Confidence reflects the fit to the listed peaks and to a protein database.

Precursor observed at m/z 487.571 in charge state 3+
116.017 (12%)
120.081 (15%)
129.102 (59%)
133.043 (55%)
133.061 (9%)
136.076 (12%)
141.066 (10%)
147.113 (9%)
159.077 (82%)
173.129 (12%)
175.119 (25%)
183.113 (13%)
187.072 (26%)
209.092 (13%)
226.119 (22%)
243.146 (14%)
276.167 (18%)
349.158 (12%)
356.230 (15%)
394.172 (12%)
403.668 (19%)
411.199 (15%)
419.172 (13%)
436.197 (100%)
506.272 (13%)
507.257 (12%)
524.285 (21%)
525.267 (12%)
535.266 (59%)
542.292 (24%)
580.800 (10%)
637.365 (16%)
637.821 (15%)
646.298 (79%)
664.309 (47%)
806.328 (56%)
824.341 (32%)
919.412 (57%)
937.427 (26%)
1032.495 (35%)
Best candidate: unknown
Precursor neutral mass: 1459.691 Da

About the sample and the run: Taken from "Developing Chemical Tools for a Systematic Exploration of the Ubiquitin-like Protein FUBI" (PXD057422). Source organism: Homo sapiens. Sample conditions: strain: HEK293T; material: cell lysate pulldown; extract: neutravidin affinity pulldown. Enzyme used for proteolysis: trypsin. Mass spectrometer: Orbitrap Exploris 480. Processing: isotope clusters collapsed and converted to charge 1; other peaks left as measured.